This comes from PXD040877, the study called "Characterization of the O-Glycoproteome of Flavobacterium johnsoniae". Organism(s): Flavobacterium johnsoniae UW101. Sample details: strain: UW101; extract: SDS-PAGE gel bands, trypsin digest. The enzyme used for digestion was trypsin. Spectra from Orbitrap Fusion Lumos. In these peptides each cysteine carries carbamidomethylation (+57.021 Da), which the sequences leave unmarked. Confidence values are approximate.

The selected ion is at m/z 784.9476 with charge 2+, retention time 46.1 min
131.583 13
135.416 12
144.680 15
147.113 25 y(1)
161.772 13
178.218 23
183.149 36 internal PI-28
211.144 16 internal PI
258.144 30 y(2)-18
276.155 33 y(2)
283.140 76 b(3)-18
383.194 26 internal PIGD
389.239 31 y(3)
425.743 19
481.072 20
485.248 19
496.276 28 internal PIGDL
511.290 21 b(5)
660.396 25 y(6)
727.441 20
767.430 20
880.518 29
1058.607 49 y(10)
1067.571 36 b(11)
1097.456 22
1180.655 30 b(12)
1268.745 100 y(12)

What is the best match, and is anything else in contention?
{"N[Deamidated]GKPIGDLISAIIEK": "99%"}

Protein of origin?
Candidate deacetylase Carbohydrate esterase family 14 (Fjoh_2961, A5FFN5), residues 301 to 315.

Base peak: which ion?
The ion y(12) gives the peak at m/z 1268.745; it corresponds to the last 12 residues (PIGDLISAIIEK), charge 1+.